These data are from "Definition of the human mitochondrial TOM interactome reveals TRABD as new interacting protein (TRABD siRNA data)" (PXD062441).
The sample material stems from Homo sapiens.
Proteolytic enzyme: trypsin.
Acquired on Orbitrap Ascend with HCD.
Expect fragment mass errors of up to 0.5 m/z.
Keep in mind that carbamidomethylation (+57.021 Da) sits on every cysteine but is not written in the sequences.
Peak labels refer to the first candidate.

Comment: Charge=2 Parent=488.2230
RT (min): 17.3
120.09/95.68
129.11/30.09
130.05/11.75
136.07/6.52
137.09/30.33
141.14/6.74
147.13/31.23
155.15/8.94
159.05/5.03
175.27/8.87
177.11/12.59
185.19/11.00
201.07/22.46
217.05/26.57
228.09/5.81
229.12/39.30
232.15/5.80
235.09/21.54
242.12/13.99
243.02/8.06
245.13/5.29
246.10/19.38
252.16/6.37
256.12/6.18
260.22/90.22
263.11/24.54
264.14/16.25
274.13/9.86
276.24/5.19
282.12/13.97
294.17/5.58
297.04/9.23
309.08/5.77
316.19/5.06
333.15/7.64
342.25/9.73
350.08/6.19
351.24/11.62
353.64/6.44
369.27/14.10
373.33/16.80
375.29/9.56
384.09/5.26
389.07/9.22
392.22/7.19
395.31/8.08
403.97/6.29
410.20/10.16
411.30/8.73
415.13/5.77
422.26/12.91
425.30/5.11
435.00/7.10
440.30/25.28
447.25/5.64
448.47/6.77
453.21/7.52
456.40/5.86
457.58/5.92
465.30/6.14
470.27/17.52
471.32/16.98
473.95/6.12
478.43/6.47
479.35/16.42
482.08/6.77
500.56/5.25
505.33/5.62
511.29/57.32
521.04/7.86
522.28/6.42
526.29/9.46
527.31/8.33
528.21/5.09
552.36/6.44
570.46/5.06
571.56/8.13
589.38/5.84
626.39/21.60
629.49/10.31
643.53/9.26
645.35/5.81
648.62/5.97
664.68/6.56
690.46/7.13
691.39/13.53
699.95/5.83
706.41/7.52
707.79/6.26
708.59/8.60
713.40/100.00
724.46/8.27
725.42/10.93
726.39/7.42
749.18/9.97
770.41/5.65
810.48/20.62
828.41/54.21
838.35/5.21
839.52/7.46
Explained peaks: {"y_1+": 185.19, "a_2+": 235.09, "b_2-H2O+": 245.13, "b_2+": 263.11, "y_2+": 282.12, "b_3+": 350.08, "y_3-H2O+": 351.24, "y_3+": 369.27, "y_4-H2O+": 422.26, "y_4+": 440.30, "b_4-H2O+": 447.25, "b_4+": 465.30, "prec-H2O++": 479.35, "y_5+": 511.29, "y_6+": 626.39, "y_7+": 713.40, "y_8+": 828.41}
First choice: FDSDAASPR(+10) - very strong, 99%
Mods: a heavy SILAC label on R9 | Formula: C34[13C]6H60N8[15N]4O16 | Backbone bonds with an ion: 8 of 8 | Observed mass: 974.431 Da